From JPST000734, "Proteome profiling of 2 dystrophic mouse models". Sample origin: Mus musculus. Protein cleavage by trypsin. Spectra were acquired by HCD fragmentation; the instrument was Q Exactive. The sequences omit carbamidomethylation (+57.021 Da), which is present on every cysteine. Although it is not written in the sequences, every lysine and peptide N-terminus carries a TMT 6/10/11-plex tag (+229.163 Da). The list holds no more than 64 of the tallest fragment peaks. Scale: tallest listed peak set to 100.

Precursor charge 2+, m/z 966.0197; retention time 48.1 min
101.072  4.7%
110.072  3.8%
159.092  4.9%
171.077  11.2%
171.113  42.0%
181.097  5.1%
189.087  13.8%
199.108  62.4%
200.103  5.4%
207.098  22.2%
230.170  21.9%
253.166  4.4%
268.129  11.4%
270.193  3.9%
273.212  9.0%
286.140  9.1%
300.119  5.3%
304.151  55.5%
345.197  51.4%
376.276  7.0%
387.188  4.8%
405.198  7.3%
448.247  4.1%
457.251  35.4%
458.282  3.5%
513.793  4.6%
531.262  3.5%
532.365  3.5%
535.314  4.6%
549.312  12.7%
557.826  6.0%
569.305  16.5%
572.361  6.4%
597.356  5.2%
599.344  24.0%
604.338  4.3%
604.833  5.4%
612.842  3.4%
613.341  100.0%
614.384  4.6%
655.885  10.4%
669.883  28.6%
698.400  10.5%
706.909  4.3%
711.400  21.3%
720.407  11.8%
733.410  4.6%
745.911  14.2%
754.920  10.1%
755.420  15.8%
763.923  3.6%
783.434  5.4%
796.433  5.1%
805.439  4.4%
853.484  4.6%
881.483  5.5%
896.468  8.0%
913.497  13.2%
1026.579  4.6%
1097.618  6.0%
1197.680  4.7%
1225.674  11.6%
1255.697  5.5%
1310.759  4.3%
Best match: DIRPSDIAQITSTPTS
Chance of being right: 99%
PTMs: only the fixed ones
Elemental formula: C79[13C]4H140N21[15N]O30
Calculated monoisotopic mass: 1930.0210 Da
Precursor error: +2.0 ppm
Intensity explained: 71%
Observed mass: 1930.025 Da
Annotated peaks: Q immonium = 101.072, internal TP-CO = 171.113, internal TP-H2O = 181.097, y(2)-H2O = 189.087, internal TP = 199.108, internal AQ = 200.103, y(2) = 207.098, cleaved tag = 230.170, internal IR = 270.193, y(3)-H2O = 286.140, internal PSD = 300.119, y(3) = 304.151, b(1) = 345.197, y(4)-H2O = 387.188, y(4) = 405.198, b(2) = 458.282, b(8) 2+ = 549.312, b(3)-NH3 = 597.356, b(9)-H2O 2+ = 604.338, b(9)-NH3 2+ = 604.833, b(9) 2+ = 613.341, b(3) = 614.384, b(10) 2+ = 669.883, b(11)-H2O 2+ = 711.400, b(11) 2+ = 720.407, b(12)-H2O 2+ = 754.920, b(12)-H2O 2+ isotope = 755.420, b(12) 2+ = 763.923, b(13)-H2O 2+ = 805.439, b(6)-NH3 = 896.468, b(6) = 913.497, b(7) = 1026.579, b(8) = 1097.618, a(9) = 1197.680, b(9) = 1225.674